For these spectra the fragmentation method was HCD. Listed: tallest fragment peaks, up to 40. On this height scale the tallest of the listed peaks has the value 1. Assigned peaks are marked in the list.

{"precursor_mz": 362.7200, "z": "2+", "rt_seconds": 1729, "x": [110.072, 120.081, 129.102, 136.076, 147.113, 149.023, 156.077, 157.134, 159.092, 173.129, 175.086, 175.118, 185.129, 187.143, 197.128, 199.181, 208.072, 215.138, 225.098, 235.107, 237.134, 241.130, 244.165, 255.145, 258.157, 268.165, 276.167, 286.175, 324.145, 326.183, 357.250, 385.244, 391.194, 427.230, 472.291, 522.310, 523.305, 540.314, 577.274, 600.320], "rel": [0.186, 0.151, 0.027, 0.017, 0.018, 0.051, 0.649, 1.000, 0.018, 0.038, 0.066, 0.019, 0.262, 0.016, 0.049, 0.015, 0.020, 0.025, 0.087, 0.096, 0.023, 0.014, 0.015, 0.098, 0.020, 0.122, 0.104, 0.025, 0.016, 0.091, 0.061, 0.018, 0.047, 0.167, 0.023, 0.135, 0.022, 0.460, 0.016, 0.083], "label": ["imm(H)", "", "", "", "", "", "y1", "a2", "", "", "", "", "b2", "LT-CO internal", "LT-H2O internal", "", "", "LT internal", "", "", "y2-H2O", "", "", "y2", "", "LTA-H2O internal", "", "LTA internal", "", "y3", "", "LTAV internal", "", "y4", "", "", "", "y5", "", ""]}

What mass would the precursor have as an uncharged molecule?
Neutral mass: 723.425 Da; formula: (m/z − 1.00728) × 2.

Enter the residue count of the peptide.
Length: 7 residues.

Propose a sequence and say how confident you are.
AILTAVH [almost certain, 99%]

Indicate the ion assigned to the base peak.
It is a2 at m/z 157.134: the first 2 residues (AI), charge 1+, minus CO.

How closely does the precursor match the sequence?
Calculated m/z: 362.7212; error: -3.4 ppm.

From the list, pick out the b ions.
b2.